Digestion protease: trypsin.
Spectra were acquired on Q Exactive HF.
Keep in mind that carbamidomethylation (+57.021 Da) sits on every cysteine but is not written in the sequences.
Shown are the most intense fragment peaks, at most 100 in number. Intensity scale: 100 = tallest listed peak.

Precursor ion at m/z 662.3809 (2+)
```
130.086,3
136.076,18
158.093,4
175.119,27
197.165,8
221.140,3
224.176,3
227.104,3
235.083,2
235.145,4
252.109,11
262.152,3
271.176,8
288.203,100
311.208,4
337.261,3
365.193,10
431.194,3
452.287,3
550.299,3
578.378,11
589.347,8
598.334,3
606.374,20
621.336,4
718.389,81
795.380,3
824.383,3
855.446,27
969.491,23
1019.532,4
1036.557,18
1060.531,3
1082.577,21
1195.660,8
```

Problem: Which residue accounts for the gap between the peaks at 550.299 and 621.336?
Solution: The gap equals 71.037 and corresponds to alanine (A), which has a residue mass of 71.037.

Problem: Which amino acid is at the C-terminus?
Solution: Arginine, written R.

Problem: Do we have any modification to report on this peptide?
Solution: No modification to report.

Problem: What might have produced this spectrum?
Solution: KLLNHPAFDLR
Estimated confidence: 99%
Alternatives: none

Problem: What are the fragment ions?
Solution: y1 +R 175.119 | y2 +L 288.203 | y4 +FD 550.299 | y5 +A 621.336 | y6 +P 718.389 | y7 +H 855.446 | y8 +N 969.491 | y9 +L 1082.577 | y10 +L 1195.660 | y10++ 598.334 | b5 606.374 | b9 1036.557 | y1-NH3 158.093 | y2-NH3 271.176 | b2-H2O 224.176 | b3-H2O 337.261 | b4-NH3 452.287 | b5-NH3 589.347 | b9-NH3 1019.532 | a5 578.378 | NH internal 252.109 | LNH internal 365.193 | PAFD internal 431.194

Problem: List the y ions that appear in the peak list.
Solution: y1, y2, y4, y5, y6, y7, y8, y9 and y10.

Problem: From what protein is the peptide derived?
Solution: Aminopeptidase N (KK1_011902, A0A151TF15), residues 877 to 887.